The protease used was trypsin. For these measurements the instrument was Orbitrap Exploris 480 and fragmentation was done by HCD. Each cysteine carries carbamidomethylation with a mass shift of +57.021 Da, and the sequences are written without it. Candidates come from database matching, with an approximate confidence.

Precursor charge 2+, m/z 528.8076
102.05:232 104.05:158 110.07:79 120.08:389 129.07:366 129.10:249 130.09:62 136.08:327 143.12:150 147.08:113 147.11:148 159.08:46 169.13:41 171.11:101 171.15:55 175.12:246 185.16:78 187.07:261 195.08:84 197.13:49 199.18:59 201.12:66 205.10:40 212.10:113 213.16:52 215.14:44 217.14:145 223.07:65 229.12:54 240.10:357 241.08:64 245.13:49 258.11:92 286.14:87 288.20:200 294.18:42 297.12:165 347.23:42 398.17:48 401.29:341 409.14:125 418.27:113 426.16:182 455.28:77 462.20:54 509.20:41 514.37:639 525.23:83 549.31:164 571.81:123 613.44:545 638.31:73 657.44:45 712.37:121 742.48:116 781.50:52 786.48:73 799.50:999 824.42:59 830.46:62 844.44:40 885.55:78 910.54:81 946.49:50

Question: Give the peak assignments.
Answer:
- 175.12: y1 +R
- 288.20: y2 +L
- 401.29: y3 +L
- 514.37: y4 +L
- 613.44: y5 +V
- 742.48: y6 +E
- 799.50: y7 +G
- 258.11: b2 +EQ
- 781.50: y7-H2O
- 910.54: y8-NH3
- 455.28: y8-H2O²⁺
- 240.10: b2-H2O
- 297.12: b3-H2O
- 426.16: b4-H2O
- 525.23: b5-H2O
- 638.31: b6-H2O
- 102.05: a1
- 159.08: GE-CO internal
- 185.16: VL-CO internal
- 187.07: GE internal
- 201.12: EV-CO internal
- 213.16: VL internal
- 229.12: EV internal
- 286.14: GEV internal

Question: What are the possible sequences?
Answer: EQGEVLLLR (99%)

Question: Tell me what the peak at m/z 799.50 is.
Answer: m/z 799.50 = y7; the last 7 residues (GEVLLLR), charge 1+.